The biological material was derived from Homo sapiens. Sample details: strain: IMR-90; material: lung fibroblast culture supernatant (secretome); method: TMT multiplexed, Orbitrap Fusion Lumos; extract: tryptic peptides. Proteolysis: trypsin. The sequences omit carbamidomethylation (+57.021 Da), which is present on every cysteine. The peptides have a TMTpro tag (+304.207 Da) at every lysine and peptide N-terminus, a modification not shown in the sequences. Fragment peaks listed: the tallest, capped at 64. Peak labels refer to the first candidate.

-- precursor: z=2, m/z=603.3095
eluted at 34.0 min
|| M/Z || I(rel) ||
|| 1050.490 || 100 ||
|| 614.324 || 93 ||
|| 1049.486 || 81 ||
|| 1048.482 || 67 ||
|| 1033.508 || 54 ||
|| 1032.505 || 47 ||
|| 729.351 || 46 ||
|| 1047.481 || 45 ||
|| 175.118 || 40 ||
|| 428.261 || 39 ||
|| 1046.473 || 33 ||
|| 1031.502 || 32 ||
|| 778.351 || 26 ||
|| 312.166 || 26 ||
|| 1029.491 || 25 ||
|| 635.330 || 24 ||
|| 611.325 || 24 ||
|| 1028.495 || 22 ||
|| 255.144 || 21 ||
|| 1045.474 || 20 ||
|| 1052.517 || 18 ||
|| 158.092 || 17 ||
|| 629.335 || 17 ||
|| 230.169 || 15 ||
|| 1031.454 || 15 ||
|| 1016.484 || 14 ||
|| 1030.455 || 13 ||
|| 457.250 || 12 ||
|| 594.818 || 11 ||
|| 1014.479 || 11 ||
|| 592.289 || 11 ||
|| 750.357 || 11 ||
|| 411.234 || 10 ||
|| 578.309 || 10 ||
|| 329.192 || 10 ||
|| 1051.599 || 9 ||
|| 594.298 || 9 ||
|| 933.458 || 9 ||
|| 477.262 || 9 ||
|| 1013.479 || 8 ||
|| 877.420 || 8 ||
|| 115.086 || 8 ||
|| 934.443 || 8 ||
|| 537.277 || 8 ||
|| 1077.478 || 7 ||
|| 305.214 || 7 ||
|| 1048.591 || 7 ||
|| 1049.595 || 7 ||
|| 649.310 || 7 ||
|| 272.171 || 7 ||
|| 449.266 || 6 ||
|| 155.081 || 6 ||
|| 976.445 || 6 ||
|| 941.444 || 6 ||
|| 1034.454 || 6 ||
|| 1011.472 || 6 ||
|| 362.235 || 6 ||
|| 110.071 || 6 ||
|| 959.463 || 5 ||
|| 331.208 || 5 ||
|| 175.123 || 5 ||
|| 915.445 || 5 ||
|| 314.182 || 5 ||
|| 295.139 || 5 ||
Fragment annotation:
175.12: y1
272.17: y2
329.19: y3
428.26: y4
614.32: y6
729.35: y7
362.24: b1
477.26: b2
592.29: b3
649.31: b4
778.35: b5
877.42: b6
934.44: b7
1031.50: b8
158.09: y1-17
255.14: y2-17
312.17: y3-17
411.23: y4-17
1013.48: b8-18
449.27: a2
750.36: a5
594.30: p-18(2+)
305.21: intact tag
Potential peptides:
1. GDDGEVGPR - 99%
Modified residues: only the fixed ones | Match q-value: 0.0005 | Source protein: Collagen alpha-1(V) chain (COL5A1, P20908)